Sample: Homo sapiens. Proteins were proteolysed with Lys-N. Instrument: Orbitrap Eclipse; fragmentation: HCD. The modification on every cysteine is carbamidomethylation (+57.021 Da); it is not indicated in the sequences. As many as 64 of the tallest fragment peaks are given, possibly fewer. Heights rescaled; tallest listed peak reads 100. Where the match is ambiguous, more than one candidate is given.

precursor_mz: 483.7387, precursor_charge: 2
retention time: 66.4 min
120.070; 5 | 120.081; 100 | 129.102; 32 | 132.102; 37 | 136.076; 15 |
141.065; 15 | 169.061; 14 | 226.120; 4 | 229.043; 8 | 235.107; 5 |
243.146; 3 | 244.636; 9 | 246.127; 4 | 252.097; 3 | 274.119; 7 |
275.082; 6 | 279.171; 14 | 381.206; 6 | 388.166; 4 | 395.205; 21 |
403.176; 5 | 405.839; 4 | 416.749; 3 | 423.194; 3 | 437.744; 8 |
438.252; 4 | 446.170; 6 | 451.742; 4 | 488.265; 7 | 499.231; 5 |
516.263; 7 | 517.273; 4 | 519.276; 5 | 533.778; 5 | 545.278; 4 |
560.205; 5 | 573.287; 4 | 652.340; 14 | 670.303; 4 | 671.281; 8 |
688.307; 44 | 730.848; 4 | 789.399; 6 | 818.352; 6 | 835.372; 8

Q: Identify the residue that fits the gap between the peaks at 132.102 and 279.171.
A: The two peaks differ by 147.069; this matches phenylalanine (F), residue mass 147.068.

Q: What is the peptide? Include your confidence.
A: KNCIGDFL, almost certain, 99%

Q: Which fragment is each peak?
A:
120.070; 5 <?> | 120.081; 100 <imm(F)> | 129.102; 32 <?> | 132.102; 37 <y1> | 136.076; 15 <?> |
141.065; 15 <?> | 169.061; 14 <?> | 226.120; 4 <b2-NH3> | 229.043; 8 <?> | 235.107; 5 <?> |
243.146; 3 <b2> | 244.636; 9 <?> | 246.127; 4 <?> | 252.097; 3 <?> | 274.119; 7 <?> |
275.082; 6 <int(NC)> | 279.171; 14 <y2> | 381.206; 6 <?> | 388.166; 4 <int(NCI)> | 395.205; 21 <?> |
403.176; 5 <b3> | 405.839; 4 <?> | 416.749; 3 <?> | 423.194; 3 <?> | 437.744; 8 <?> |
438.252; 4 <?> | 446.170; 6 <int(CIGD)> | 451.742; 4 <?> | 488.265; 7 <a4> | 499.231; 5 <b4-NH3> |
516.263; 7 <b4> | 517.273; 4 <?> | 519.276; 5 <?> | 533.778; 5 <?> | 545.278; 4 <?> |
560.205; 5 <?> | 573.287; 4 <b5> | 652.340; 14 <?> | 670.303; 4 <b6-H2O> | 671.281; 8 <b6-NH3> |
688.307; 44 <b6> | 730.848; 4 <?> | 789.399; 6 <?> | 818.352; 6 <b7-NH3> | 835.372; 8 <b7>

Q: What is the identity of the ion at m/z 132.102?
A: For m/z 132.102, the assignment is y1: the last residue (L), charge 1+.

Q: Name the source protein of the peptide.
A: Cullin-associated NEDD8-dissociated protein 1 (CAND1, Q86VP6), residues 1005 to 1012.